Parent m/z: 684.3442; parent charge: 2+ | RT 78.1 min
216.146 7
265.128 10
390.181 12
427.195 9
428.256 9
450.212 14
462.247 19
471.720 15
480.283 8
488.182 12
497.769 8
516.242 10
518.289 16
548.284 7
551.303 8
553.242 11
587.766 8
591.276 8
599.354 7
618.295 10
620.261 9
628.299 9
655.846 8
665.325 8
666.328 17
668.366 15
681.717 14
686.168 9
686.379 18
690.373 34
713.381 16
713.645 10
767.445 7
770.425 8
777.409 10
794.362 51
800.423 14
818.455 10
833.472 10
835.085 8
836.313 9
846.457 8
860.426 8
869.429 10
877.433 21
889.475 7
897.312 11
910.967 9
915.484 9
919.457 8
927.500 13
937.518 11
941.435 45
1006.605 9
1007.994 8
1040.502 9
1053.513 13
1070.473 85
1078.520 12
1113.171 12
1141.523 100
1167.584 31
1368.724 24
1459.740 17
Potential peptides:
1) ILAEFEM[+15.9949]TLER (near certain)
Modified residues: oxidation on M7
Monoisotopic mass: 1366.6803 Da
Precursor error: -4.7 ppm
Bonds covered: 6 of 10
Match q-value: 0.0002
Observed mass: 1366.674 Da
Residues the ladder does not order: T8-R11
Matched peaks: [(1141.52, "y(9)"), (1070.47, "y(8)"), (794.36, "y(6)"), (941.44, "y(7)"), (877.43, "y(7)-CH4SO"), (518.29, "y(4)"), (665.33, "y(5)")]

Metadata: organism=Homo sapiens. Biopsies lysed in HEN buffer with NBF-Cl; persulfidated proteins enriched (dimedone-based switch) or total proteome after methanol/chloroform precipitation; trypsin digestion, HLB desalting; nanoLC C18 gradient, timsTOF Pro 2 PASEF DDA; PEAKS Online. Sample conditions: material: esophageal biopsy. Cleaved with trypsin. Instrument | timsTOF Pro 2.